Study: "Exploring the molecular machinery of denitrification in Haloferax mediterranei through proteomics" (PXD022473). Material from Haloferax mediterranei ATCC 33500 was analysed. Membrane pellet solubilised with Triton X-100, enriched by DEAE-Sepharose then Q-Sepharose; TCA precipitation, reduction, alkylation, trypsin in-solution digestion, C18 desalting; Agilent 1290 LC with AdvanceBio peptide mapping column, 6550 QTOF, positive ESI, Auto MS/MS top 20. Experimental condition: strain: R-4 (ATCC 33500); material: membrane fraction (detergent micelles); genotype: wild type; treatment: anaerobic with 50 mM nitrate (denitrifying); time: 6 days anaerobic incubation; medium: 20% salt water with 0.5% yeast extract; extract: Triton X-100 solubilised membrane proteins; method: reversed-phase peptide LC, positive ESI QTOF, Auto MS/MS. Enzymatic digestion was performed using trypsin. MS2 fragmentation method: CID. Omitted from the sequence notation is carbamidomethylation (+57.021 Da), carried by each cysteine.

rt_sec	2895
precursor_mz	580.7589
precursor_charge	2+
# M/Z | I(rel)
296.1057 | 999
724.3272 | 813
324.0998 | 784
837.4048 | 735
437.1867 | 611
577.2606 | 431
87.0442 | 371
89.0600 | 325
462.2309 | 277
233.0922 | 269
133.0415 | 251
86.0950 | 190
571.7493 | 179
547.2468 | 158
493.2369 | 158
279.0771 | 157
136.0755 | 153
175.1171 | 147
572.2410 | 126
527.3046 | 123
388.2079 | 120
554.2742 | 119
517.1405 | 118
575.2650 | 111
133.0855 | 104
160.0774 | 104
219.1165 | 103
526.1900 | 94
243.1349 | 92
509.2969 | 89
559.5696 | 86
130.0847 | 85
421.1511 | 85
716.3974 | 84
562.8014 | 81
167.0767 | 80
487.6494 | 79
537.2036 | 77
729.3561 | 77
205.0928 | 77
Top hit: CYLFDSAER
P(correct): 99%
Explained intensity: 62%
Bond coverage: 5 of 8
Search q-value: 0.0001
Protein: Phenylacetate-CoA oxygenase subunit PaaI (paaC, I3RB87)
Location: 111-119
Organism: Haloferax mediterranei
Precursor neutral mass: 1159.503 Da
Fragment matches:
| m/z | ion |
|---|---|
| 86.10 | imm L/I |
| 133.04 | a1 |
| 136.08 | imm Y |
| 175.12 | y1 |
| 296.11 | a2 |
| 324.10 | b2 |
| 437.19 | b3 |
| 462.23 | y4 |
| 571.75 | prec-18^2 |
| 572.24 | prec-17^2 |
| 577.26 | y5 |
| 724.33 | y6 |
| 837.40 | y7 |